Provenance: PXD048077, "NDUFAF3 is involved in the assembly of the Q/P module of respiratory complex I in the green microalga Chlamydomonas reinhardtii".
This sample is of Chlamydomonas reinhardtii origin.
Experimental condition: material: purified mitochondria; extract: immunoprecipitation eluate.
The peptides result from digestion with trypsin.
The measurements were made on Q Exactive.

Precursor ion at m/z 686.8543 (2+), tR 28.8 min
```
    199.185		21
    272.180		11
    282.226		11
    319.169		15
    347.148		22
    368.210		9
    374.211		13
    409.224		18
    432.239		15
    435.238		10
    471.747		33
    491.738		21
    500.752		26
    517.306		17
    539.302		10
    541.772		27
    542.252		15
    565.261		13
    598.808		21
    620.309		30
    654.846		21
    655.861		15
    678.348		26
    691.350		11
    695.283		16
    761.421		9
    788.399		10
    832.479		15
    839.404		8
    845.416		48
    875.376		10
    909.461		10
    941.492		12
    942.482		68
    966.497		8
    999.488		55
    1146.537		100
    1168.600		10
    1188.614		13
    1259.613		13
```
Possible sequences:
#1 LLM(ox)GPGPANAYPR	99%
Modifications: oxidation on M3; Molecular formula: C61H97N17O17S; Monoisotopic mass: 1371.6969 Da; Protein match: alanine--glyoxylate transaminase (CHLRE_06g294650v5, A8JFJ2); Location: 57-69; Precursor neutral mass: 1371.694 Da
Explained peaks:
435.238  y3
620.309  y5
691.350  y6
788.399  y7
845.416  y8
942.482  y9
471.747  y9^2
999.488  y10
1146.537  y11
1259.613  y12
374.211  b3
491.738  y10-NH3^2
565.261  y11-NH3^2
678.348  prec-NH3^2